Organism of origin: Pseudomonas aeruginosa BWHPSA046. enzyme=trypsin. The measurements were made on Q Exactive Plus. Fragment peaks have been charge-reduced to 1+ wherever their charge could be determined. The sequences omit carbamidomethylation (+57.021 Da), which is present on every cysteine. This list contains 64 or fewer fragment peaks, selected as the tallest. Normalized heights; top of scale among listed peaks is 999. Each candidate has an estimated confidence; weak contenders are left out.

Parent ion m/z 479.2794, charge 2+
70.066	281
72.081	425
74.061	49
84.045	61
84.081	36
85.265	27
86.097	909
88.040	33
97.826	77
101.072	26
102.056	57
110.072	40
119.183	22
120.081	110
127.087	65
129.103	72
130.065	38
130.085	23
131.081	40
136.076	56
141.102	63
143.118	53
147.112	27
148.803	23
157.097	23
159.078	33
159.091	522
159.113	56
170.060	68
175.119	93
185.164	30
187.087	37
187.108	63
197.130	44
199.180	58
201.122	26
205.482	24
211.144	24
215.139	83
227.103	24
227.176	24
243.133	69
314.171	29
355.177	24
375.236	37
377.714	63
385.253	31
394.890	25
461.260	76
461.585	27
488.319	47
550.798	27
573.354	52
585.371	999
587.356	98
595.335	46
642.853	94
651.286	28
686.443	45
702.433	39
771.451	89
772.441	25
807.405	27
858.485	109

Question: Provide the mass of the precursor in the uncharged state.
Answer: From (m/z − 1.00728) × 2 we get 956.544 Da.

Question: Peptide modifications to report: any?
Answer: Nope.

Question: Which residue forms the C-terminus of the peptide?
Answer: R, that is, arginine.

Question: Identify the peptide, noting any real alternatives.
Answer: VSWPLTVR (confidence 99%)

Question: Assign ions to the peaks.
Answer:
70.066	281 imm(P)
72.081	425 imm(V)
74.061	49 imm(T)
84.045	61 unassigned
84.081	36 unassigned
85.265	27 unassigned
86.097	909 imm(L/I)
88.040	33 unassigned
97.826	77 unassigned
101.072	26 unassigned
102.056	57 unassigned
110.072	40 unassigned
119.183	22 unassigned
120.081	110 unassigned
127.087	65 unassigned
129.103	72 unassigned
130.065	38 unassigned
130.085	23 unassigned
131.081	40 unassigned
136.076	56 unassigned
141.102	63 unassigned
143.118	53 unassigned
147.112	27 unassigned
148.803	23 unassigned
157.097	23 unassigned
159.078	33 unassigned
159.091	522 imm(W)
159.113	56 a(2)
170.060	68 unassigned
175.119	93 y(1)
185.164	30 unassigned
187.087	37 unassigned
187.108	63 b(2)
197.130	44 internal-LT-H2O
199.180	58 unassigned
201.122	26 internal-TV
205.482	24 unassigned
211.144	24 internal-PL
215.139	83 internal-LT
227.103	24 unassigned
227.176	24 unassigned
243.133	69 unassigned
314.171	29 unassigned
355.177	24 b(3)-H2O
375.236	37 y(3)
377.714	63 y(6)-NH3++
385.253	31 unassigned
394.890	25 unassigned
461.260	76 unassigned
461.585	27 unassigned
488.319	47 y(4)
550.798	27 unassigned
573.354	52 unassigned
585.371	999 y(5)
587.356	98 unassigned
595.335	46 unassigned
642.853	94 unassigned
651.286	28 unassigned
686.443	45 unassigned
702.433	39 unassigned
771.451	89 y(6)
772.441	25 unassigned
807.405	27 unassigned
858.485	109 y(7)